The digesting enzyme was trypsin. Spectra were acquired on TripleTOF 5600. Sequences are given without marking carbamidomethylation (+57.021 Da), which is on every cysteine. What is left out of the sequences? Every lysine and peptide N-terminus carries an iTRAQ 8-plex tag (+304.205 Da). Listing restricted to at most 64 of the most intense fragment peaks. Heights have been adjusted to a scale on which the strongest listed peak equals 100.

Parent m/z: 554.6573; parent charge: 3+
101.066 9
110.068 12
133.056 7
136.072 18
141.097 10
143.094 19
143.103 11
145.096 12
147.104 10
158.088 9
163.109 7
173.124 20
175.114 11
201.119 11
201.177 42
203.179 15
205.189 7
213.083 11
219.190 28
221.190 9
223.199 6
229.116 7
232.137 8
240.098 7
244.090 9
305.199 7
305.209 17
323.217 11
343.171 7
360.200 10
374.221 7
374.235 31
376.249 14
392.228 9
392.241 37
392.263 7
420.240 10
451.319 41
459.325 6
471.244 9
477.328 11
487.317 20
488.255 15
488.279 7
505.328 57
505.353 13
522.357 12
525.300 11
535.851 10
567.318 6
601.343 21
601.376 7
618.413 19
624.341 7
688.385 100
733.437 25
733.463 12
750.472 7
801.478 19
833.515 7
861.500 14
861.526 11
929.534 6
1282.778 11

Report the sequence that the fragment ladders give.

Precursor m/z = 554.6573, charge = 3+, neutral mass = 1660.950 Da.

y-ion series, C-terminus onward, starting at 19.018 (water plus a proton):
y2 232.137: +213.119 = a gap that may be G + R, or N + V (this step gives no order)
y3 360.200: +128.063 = Q
y4 488.255: +128.055 = Q
y5 601.343: +113.088 = L/I
y6 688.385: +87.042 = S
y8 929.534: +241.149 = a gap that may be L/I + Q (this step gives no order)
MH+ exceeds the last y ion by 732.42, corresponding to an unread stretch

Beginning at a proton (1.007), read the b ions from the N-terminus:
b1 392.241: +391.234 = S with the terminal +304.21
b2 505.328: +113.087 = L/I
b3 618.413: +113.085 = L/I
b4 733.437: +115.024 = D
b5 861.500: +128.063 = Q

Joining the ladders at b 861.500 and y 688.385: 113.08 = L/I

That gives SLLDQLSLQQ(213.119 Da); these steps do not settle the rest. I and L are not distinguished.

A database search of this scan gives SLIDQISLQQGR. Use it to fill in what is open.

GR accounts for the 213.119 gap (calc. 213.123).
Whole peptide: calculated 1660.941 Da, measured 1660.950.

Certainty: 99%
Annotation: y6 at 688.385, b2 at 505.328, b1 at 392.241, b4 at 733.437, y5 at 601.343, b2-H2O at 487.317, b3 at 618.413, y4 at 488.255, b5 at 861.500, a2 at 477.328, y3 at 360.200, y7-H2O++ at 392.228, y2 at 232.137, y3-NH3 at 343.171, y8 at 929.534